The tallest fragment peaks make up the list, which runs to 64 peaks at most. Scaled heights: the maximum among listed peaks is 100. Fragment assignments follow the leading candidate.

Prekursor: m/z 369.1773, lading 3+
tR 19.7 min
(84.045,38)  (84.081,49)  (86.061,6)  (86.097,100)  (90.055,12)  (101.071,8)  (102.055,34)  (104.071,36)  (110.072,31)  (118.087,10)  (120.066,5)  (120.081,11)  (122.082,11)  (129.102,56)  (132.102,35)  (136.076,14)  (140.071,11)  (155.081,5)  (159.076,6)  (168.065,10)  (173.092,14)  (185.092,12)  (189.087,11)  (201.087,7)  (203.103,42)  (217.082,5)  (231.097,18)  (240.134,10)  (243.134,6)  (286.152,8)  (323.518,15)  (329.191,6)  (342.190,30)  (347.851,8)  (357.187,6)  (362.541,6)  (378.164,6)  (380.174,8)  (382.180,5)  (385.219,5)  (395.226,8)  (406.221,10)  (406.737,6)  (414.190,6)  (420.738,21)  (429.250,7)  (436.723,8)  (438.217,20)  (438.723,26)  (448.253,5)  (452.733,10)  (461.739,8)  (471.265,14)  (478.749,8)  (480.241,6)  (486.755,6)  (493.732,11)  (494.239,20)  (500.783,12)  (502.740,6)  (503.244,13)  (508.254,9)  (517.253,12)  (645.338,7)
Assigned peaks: 84.045 immonium E-H2O; 84.081 immonium K-NH3; 86.097 immonium L/I; 102.055 immonium E; 110.072 immonium H; 132.102 y_1; 203.103 a_2; 231.097 b_2; 406.221 y_7-CH4SO 2+; 438.217 y_7 2+; 493.732 y_8-H2O 2+; 502.740 y_8 2+; 645.338 y_5
Plausible peptides:
#1 TETEKM[Oxidation]THL (99%)
Modifications: oxidation on M6
Molecular formula: C45H76N12O18S
Precursor mass error: -1.9 ppm
Intensity explained: 41%
Bonds covered: 4 of 8
Source protein: Proteasome activator complex subunit 4 (PSME4, Q14997)
Measured neutral mass: 1104.510 Da
Residues the ladder does not order: T3-E4, K5-H8

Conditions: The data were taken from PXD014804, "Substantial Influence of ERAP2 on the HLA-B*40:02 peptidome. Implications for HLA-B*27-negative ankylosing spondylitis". Organism(s): Homo sapiens. Recorded for this sample: strain: HMy2.C1R transfected with HLA-B*40:02; material: B lymphoblastoid cells; extract: HLA class I-bound peptides (W6/32 immunoaffinity, acid elution). Take into account that no protease digestion was applied to these peptides. Acquisition: HCD on Q Exactive.